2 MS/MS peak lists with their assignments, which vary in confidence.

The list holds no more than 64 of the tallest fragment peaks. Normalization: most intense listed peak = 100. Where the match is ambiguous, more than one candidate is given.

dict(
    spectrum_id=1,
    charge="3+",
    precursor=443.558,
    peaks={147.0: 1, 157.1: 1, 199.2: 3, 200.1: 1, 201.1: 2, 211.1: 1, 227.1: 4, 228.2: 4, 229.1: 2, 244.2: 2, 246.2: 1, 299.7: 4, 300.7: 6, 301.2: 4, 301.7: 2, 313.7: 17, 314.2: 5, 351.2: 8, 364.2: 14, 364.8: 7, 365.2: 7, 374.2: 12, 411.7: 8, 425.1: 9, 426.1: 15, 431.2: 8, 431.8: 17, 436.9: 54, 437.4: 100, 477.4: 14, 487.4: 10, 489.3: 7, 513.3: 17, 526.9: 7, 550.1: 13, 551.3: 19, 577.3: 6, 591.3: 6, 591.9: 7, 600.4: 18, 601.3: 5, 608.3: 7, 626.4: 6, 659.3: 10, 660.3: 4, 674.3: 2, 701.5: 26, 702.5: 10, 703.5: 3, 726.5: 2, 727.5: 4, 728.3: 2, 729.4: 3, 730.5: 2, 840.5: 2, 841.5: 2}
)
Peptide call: none found
Precursor neutral mass: 1327.652 Da

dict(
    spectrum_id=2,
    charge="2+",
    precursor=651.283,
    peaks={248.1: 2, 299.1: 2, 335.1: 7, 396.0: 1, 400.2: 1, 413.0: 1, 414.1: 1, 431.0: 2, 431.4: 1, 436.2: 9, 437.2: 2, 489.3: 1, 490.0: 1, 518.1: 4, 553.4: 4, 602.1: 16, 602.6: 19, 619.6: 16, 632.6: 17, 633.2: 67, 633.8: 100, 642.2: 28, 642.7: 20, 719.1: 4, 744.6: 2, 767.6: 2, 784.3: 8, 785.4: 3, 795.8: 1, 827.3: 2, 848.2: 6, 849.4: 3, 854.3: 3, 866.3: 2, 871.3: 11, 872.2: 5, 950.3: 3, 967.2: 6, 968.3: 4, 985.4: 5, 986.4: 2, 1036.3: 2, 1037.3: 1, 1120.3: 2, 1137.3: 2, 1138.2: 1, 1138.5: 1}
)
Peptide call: [Formyl]-SSNNSNSFTSTK
Confidence: 85%
PTMs: formylation on the N-terminus
Calculated mass: 1300.5531 Da
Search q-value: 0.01
Protein: RNA polymerase II degradation factor 1 (DEF1, P35732)
Precursor neutral mass: 1300.551 Da
Residues whose order the peaks leave open: S1-N3, N6-S7, T11-K12
Peak assignments:
- 248.1: y2
- 335.1: y3
- 436.2: y4
- 784.3: y7
- 871.3: y8
- 985.4: y9
- 431.0: b4
- 518.1: b5
- 719.1: b7
- 866.3: b8
- 967.2: b9
- 854.3: y8-NH3
- 848.2: b8-H2O
- 950.3: b9-NH3
- 1036.3: b10-H2O
- 642.2: precursor-H2O²⁺
- 437.2: y4+i
- 785.4: y7+i
- 872.2: y8+i
- 986.4: y9+i

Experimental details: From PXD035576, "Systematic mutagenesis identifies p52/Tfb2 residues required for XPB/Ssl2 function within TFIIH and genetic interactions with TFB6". The biological source of the sample is Saccharomyces cerevisiae. The study tests which residues of the TFIIH subunit Tfb2 (p52) HubA domain are needed to hold the translocase Ssl2 (XPB) in TFIIH, using systematic mutagenesis in budding yeast lacking or carrying TFB6. Proteolysis was carried out with trypsin. The spectra were recorded on Orbitrap Eclipse. MS2 resolution: low (0.5 m/z tolerance).